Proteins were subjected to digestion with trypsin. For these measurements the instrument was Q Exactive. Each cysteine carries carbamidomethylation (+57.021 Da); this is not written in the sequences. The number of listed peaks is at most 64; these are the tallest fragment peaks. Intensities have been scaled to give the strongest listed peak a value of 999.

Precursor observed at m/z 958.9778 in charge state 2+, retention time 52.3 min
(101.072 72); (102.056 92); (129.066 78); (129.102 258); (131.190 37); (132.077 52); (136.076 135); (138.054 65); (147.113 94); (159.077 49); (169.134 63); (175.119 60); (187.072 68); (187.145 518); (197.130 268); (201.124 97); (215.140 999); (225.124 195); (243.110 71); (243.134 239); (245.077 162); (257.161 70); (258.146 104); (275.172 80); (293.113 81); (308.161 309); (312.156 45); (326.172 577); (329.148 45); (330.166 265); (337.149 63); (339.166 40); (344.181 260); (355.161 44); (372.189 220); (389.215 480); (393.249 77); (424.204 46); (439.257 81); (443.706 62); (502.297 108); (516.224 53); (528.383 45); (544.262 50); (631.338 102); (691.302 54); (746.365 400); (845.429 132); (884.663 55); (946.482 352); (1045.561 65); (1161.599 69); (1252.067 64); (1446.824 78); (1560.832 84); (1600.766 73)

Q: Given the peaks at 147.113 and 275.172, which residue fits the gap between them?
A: The spacing of 128.059 matches glutamine (Q), whose residue mass is 128.059.

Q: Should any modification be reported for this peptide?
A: No, nothing to report.

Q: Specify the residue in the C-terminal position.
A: That is lysine (K).

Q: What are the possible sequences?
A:
* EITIDADNVTVDEINQK, probability 0.99

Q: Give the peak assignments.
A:
mz,ion
101.072,imm Q
102.056,a1
129.102,y1-H2O
147.113,y1
159.077,internal-DA-CO
187.072,internal-DA
201.124,internal-VT
215.140,a2
225.124,b2-H2O
243.110,internal-NQ
243.134,b2
245.077,internal-DE
257.161,y2-H2O
258.146,y2-NH3
275.172,y2
312.156,internal-TID-H2O
326.172,b3-H2O
329.148,internal-DNV
330.166,internal-TID
344.181,b3
372.189,y3-NH3
389.215,y3
439.257,b4-H2O
502.297,y4
631.338,y5
746.365,y6
845.429,y7
946.482,y8
1045.561,y9

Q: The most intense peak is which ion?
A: Assignment for m/z 215.140: a2, i.e. the first 2 residues (EI), charge 1+, minus CO.

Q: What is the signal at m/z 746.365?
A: Ion: y6. m/z: 746.365. Corresponds to the last 6 residues (DEINQK), charge 1+.

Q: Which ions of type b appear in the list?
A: b2 and b3.

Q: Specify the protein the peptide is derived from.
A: DEAD/DEAH box helicase (HMPREF9195_00207, A0AA87NS39, Treponema medium), residues 205 to 221.